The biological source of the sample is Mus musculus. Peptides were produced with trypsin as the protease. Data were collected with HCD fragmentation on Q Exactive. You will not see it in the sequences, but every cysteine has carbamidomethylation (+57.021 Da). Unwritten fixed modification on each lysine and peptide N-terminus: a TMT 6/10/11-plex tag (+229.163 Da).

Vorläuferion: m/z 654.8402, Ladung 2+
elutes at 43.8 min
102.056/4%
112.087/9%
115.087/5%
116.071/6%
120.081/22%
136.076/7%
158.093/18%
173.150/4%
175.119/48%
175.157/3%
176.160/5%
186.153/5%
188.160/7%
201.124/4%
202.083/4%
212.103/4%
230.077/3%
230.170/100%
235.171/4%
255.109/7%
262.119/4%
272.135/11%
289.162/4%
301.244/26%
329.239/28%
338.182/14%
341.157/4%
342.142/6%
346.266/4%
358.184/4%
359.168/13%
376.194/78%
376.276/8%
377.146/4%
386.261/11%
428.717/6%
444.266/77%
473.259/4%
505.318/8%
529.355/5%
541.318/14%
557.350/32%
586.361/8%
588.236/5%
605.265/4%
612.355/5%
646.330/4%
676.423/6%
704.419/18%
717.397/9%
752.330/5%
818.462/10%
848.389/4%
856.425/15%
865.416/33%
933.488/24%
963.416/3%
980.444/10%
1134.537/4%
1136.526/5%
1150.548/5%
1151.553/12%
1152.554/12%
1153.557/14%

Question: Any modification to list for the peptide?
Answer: No.

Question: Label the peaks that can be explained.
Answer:
112.087 → imm R-NH3
120.081 → imm F
158.093 → y1-NH3
175.119 → y1
202.083 → internal-SN
230.077 → internal-ND
230.170 → tag ion
262.119 → internal-FN
272.135 → y2-NH3
289.162 → y2
301.244 → a1
329.239 → b1
358.184 → y3-H2O
359.168 → y3-NH3
376.194 → y3
377.146 → internal-FND
444.266 → b2
529.355 → a3
557.350 → b3
588.236 → y5-NH3
605.265 → y5
646.330 → prec-NH3 2+
676.423 → a4
704.419 → b4
752.330 → y6
818.462 → b5
848.389 → y7-NH3
865.416 → y7
933.488 → b6
963.416 → y8-NH3
980.444 → y8

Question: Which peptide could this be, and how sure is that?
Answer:
#1 VDLFNDSNR - 99%